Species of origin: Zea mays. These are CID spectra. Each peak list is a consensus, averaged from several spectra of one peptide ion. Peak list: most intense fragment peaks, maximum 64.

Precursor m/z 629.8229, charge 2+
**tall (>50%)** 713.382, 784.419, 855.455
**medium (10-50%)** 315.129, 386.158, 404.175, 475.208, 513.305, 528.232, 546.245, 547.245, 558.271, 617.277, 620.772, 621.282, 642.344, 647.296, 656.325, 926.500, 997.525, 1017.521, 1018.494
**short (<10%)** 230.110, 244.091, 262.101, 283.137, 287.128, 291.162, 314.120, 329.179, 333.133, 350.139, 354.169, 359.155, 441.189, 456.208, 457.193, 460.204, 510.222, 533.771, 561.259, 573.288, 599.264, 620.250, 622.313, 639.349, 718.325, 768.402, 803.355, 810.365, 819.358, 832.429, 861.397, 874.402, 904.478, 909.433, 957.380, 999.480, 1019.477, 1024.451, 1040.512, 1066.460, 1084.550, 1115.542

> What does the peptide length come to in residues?
Number of residues: 14.

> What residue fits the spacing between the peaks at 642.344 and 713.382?
The residue matching the gap of 71.038 is alanine (A), residue mass 71.037.

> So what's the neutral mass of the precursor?
The neutral mass is 1257.631 Da, from (m/z − 1.00728) × 2.

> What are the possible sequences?
SSSAAAAAEPAGIR
Confidence: 99%
Lower-ranked matches: nothing close

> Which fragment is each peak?
- int(SAA), 230.11
- b3-H2O, 244.09
- b3, 262.10
- b4-H2O, 315.13
- b4, 333.13
- b5-H2O, 386.16
- b5, 404.18
- b6-H2O, 457.19
- b6, 475.21
- y5, 513.31
- b7-H2O, 528.23
- y12-H2O^2, 533.77
- b7, 546.25
- b8-H2O, 599.26
- b8, 617.28
- y6, 642.34
- y7, 713.38
- y8, 784.42
- y9, 855.46
- y10, 926.50
- y11, 997.53